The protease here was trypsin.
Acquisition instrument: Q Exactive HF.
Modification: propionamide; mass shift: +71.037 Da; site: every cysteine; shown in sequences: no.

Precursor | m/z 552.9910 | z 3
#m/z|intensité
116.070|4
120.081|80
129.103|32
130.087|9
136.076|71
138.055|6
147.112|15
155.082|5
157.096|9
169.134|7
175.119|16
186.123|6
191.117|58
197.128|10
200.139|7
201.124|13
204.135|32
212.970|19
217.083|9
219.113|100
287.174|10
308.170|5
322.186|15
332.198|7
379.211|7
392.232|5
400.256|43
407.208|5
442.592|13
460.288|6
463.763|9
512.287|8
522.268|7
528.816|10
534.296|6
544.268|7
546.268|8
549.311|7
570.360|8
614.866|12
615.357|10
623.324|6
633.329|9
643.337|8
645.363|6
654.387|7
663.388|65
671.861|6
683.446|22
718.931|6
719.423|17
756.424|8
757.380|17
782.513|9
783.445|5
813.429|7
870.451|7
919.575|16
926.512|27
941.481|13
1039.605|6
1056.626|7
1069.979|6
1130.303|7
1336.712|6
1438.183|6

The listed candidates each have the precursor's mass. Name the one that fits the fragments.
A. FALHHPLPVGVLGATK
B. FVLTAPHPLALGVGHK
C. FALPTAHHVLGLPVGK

C, that is, FALPTAHHVLGLPVGK. A count of matched b and y ions gives 4 for A, 1 for B and 14 for C.

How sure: near certain, 99%
Peak identities: Imm-F 120.081 | y1-H2O+ 129.103 | y1-NH3+ 130.087 | y1+ 147.112 | internal VG 157.096 | internal PV-CO 169.134 | y2-H2O+ 186.123 | a2+ 191.117 | internal PV 197.128 | y2+ 204.135 | b2+ 219.113 | b3+ 332.198 | y4+ 400.256 | y13+++ 442.592 | y9++ 460.288 | b5-H2O+ 512.287 | y10++ 528.816 | y6+ 570.360 | y12++ 614.866 | y13-H2O++ 654.387 | y13++ 663.388 | y7+ 683.446 | y8+ 782.513 | y9+ 919.575 | y10-NH3+ 1039.605 | y10+ 1056.626